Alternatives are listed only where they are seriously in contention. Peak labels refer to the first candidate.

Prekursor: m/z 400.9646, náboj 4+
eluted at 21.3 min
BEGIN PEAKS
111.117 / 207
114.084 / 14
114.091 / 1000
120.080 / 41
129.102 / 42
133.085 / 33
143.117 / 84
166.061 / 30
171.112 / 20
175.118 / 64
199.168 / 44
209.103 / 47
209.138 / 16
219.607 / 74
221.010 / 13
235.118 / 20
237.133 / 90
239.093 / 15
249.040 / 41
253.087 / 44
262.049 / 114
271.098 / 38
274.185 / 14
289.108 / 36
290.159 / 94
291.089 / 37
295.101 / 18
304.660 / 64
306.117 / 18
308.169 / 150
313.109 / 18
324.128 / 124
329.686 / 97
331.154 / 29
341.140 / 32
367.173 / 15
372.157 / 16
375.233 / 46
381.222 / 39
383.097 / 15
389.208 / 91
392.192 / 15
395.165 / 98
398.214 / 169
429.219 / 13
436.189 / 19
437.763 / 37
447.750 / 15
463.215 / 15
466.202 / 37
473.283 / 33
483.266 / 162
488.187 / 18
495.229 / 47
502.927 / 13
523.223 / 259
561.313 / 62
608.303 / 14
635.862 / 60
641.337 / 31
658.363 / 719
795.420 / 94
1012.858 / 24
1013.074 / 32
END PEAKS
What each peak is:
175.118	y1
274.185	y2
375.233	y3
561.313	y4
658.363	y5
329.686	y5^2
795.420	y6
398.214	y6^2
447.750	y7^2
483.266	y8^2
324.128	b3
395.165	b4
466.202	b5
523.223	b6
641.337	y5-NH3
389.208	y6-H2O^2
306.117	b3-H2O
367.173	a4
495.229	a6
143.117	internal GL-CO
171.112	internal GL
209.103	internal AH
209.138	internal VH-CO
235.118	internal HP
237.133	internal VH
308.169	internal AVH
Best hit: DAHAAGLAVHPWTVR
ID confidence: near certain
Close rivals: none found
Theoretical neutral mass: 1599.8270 Da
Intensity explained: 51%
From protein: glycerophosphodiester phosphodiesterase (CCNA_03381, A0A0H3CC62)
Protein positions: 287-301
Protein's organism: Caulobacter vibrioides
Observed mass: 1599.829 Da
Order taken from the database: D1-H3

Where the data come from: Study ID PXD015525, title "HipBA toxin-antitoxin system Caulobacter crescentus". The sample is from Caulobacter vibrioides NA1000. The sample: strain: NA1000; material: cells; genotype: wild type; time: exponential phase; medium: PYE; extract: SCX fraction, IMAC phosphopeptide enrichment. The protein sample was treated with trypsin for digestion. Acquisition: HCD on Q Exactive.